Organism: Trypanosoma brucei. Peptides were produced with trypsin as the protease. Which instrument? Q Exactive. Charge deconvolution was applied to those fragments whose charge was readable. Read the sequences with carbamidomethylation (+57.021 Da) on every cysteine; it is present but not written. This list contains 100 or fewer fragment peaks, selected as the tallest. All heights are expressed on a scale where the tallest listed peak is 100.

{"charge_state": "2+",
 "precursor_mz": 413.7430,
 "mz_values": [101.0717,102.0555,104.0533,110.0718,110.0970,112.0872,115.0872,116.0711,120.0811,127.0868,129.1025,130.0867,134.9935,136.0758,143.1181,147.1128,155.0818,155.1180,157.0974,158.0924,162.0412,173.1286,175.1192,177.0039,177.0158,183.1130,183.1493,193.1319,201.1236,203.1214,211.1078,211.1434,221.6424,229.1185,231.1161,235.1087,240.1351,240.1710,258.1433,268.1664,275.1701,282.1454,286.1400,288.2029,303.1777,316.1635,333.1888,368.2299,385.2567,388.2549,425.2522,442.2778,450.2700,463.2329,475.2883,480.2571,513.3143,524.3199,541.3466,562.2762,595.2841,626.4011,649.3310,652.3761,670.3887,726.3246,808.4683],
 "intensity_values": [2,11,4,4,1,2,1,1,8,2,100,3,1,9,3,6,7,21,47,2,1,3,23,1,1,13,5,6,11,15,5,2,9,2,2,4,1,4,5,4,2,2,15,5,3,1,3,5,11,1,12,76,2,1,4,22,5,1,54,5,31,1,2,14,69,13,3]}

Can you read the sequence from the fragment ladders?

The precursor sits at m/z 413.7430 with charge 2+, so the neutral mass is 825.471 Da.

We read the y series from the C-terminus, starting from water plus a proton (19.018):
y1 175.1192: +156.1014 = R
y2 288.2029: +113.0837 = L/I
y3 385.2567: +97.0538 = P
y4 442.2778: +57.0211 = G
y5 541.3466: +99.0688 = V
y6 670.3887: +129.0421 = E
Last y ion to whole peptide (MH+): 156.09 = a gap, perhaps R, or G + V

The b ions, taken from the N-terminus, build up from a proton (1.007):
b ion 157.0974: +156.0901 = a gap, perhaps R, or G + V
b ion 286.1400: +129.0426 = E

What the steps support is (156.0901 Da)EVGPLR; they leave the rest open. I and L are not distinguished.

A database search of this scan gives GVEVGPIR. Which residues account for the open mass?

- GV: calculated 156.090, observed 156.0901
Whole peptide: calculated 825.471 Da, measured 825.471.

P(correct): 0.99
Annotated peaks:
102.0555  E immonium
112.0872  R-NH3 immonium
127.0868  GP-CO internal
129.1025  a2
155.0818  GP internal
157.0974  b2
158.0924  y1-NH3
175.1192  y1
183.1493  PI-CO internal
201.1236  VE-CO internal
211.1078  VE-H2O internal
211.1434  PI internal
221.6424  y4^2+
229.1185  VE internal
258.1433  a3
268.1664  GPI internal
286.1400  b3
288.2029  y2
368.2299  y3-NH3
385.2567  y3
425.2522  y4-NH3
442.2778  y4
524.3199  y5-NH3
541.3466  y5
670.3887  y6